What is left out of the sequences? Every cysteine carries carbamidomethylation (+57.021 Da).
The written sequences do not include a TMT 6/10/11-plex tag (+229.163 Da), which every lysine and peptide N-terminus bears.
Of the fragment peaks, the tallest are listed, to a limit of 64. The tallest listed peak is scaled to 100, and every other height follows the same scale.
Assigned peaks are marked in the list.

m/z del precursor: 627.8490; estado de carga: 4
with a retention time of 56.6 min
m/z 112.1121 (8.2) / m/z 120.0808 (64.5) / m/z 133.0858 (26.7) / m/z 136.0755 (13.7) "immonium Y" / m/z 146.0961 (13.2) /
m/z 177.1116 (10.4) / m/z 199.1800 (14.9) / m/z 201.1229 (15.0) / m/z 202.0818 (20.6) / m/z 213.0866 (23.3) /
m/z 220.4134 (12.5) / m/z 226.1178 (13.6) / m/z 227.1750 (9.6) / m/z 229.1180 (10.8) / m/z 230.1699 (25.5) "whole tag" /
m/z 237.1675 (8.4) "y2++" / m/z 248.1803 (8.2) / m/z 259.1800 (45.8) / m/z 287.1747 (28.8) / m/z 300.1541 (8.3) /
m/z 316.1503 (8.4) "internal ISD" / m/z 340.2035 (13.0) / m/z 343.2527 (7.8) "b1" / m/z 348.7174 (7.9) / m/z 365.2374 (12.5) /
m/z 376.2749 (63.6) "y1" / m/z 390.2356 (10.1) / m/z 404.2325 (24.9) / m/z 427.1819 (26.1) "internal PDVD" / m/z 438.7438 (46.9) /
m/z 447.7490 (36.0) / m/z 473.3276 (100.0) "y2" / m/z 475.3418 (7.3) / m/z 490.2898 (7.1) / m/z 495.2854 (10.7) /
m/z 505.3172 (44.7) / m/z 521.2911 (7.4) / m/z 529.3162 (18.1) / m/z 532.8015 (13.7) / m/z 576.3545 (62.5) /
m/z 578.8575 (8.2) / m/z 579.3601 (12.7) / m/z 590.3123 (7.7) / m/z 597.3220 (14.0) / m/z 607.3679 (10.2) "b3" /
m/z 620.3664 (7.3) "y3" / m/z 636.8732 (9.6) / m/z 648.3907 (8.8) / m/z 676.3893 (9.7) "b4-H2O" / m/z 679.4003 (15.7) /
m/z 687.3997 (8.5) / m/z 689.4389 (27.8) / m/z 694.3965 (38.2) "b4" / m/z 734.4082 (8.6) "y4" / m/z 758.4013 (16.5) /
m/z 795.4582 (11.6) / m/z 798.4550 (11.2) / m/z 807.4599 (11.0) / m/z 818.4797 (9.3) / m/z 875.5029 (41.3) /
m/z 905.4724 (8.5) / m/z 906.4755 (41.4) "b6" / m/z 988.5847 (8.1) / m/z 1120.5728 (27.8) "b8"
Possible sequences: {"LYTSPDVDLIISDINM[Oxidation]PK": 0.99}
Theoretical neutral mass: 2507.3599 Da
Precursor mass error: +2.8 ppm
Intensity explained: 31%
Cleavages seen: 9 of 17
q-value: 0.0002
Species: Oceanidesulfovibrio marinus
Residues whose order the peaks leave open: Y2-T3, P5-D6, V7-D8, L9-I14

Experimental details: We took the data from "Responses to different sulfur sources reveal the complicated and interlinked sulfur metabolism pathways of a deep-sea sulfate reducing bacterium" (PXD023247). This sample is of Oceanidesulfovibrio marinus origin. Sample details: run type: fraction series; strain: CS1; material: cells. The sample was digested using trypsin. MS/MS on Q Exactive Plus, fragmentation by HCD.